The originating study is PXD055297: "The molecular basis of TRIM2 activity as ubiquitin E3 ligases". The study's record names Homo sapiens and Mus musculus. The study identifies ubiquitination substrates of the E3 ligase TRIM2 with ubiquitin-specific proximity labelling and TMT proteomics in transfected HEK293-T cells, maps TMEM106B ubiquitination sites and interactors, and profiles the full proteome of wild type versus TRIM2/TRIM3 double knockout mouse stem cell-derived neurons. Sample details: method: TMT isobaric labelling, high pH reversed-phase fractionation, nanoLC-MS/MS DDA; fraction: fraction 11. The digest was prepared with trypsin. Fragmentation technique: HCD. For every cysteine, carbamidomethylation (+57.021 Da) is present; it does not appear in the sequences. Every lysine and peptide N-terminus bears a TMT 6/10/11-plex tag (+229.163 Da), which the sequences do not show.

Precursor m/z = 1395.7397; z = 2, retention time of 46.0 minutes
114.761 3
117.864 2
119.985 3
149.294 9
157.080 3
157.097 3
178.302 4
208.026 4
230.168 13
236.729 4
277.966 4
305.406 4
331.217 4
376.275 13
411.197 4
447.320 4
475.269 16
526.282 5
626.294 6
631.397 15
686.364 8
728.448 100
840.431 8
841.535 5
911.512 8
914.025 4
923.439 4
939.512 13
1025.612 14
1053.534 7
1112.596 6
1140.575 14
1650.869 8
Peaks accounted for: internal-GV at 157.097, tag ion at 230.168, b1 at 331.217, y1 at 376.275, internal-PGGGAA at 411.197, y2 at 447.320, b3 at 475.269, y4 at 631.397, b6 at 686.364, y5 at 728.448, b8 at 840.431, y6 at 841.535, a9 at 911.512, b9 at 939.512, y8 at 1025.612, b11 at 1053.534, b12 at 1140.575, y17 at 1650.869
Peptide candidates:
- TGSPGGPGVGGSPGGGAAGASPSLPPSAK (probable, 90%)
Elemental formula: C114[13C]8H198N32[15N]2O40 | Mass error: -2.3 ppm | Intensity explained: 80% | Cleavages seen: 13 of 28 | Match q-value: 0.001 | Measured neutral mass: 2789.465 Da